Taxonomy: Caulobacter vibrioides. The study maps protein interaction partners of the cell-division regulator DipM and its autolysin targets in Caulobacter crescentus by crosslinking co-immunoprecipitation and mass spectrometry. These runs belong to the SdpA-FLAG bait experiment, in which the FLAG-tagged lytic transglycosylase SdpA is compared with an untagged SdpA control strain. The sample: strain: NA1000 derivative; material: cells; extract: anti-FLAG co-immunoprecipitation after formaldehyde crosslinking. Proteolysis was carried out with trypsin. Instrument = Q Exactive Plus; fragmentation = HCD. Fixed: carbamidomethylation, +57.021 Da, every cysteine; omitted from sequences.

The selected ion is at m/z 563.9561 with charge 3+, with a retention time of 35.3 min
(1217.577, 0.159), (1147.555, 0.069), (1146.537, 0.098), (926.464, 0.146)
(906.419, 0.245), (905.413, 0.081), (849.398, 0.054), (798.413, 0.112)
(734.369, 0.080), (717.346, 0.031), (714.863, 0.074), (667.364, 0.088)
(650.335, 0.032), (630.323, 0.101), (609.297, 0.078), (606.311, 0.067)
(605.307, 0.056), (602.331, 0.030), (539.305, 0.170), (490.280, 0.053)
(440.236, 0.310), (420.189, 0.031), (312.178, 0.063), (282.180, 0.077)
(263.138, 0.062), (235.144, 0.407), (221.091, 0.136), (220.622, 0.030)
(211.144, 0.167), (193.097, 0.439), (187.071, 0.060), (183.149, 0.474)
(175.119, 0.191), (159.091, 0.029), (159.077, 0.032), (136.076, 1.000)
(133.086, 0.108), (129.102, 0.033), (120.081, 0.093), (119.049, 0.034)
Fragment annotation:
m/z 175.119: y1 +R
m/z 312.178: y2 +H
m/z 440.236: y4 +GA
m/z 220.622: y4(2+)
m/z 539.305: y5 +V
m/z 667.364: y6 +Q
m/z 926.464: y9 +GAM
m/z 1217.577: y12 +AGY
m/z 609.297: y12(2+)
m/z 263.138: b2 +VY
m/z 650.335: y6-NH3
m/z 235.144: a2
m/z 183.149: internal PI-CO
m/z 193.097: internal GY-CO
m/z 211.144: internal PI
m/z 221.091: internal GY
m/z 282.180: internal PIA
m/z 136.076: immonium Y
Candidates, best first:
  VYPIAGYGAMQVGAHR: very high
Molecular formula: C76H116N22O20S; Calculated monoisotopic mass: 1688.8457 Da; Precursor error: +0.5 ppm; Matched intensity: 72%; Bond coverage: 8 of 15; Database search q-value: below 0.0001; Source protein: DUF4440 domain-containing protein (CCNA_00934, A0A0H3C5Z6); Position in protein: 116-131; Organism: Caulobacter vibrioides; Measured neutral mass: 1688.846 Da; Residues whose order the peaks leave open: V1-Y2, P3-I4, A5-Y7, G8-M10, G13-A14